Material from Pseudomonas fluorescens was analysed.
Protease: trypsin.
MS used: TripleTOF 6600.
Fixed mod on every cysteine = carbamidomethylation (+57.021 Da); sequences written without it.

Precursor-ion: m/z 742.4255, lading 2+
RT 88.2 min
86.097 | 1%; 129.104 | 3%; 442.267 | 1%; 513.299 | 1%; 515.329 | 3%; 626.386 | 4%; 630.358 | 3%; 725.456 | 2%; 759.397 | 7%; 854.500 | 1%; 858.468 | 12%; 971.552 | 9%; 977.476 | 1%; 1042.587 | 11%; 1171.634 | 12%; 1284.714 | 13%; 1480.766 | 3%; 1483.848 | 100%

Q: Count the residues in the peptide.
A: Number of residues: 13.

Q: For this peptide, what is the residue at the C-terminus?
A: Arginine (R).

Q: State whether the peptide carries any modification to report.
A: Nope.

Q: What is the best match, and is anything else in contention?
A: AKLEALVEDLVQR
ID confidence: 99%

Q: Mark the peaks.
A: imm. L/I (86.097) | b4 (442.267) | b5 (513.299) | y4 (515.329) | b6 (626.386) | y5 (630.358) | b7 (725.456) | y6 (759.397) | b8 (854.500) | y7 (858.468) | y8 (971.552) | y9 (1042.587) | y10 (1171.634) | y11 (1284.714) | prec (1483.848)

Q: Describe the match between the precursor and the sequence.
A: Taking 742.4276 as the calculated m/z, the error equals -2.8 ppm.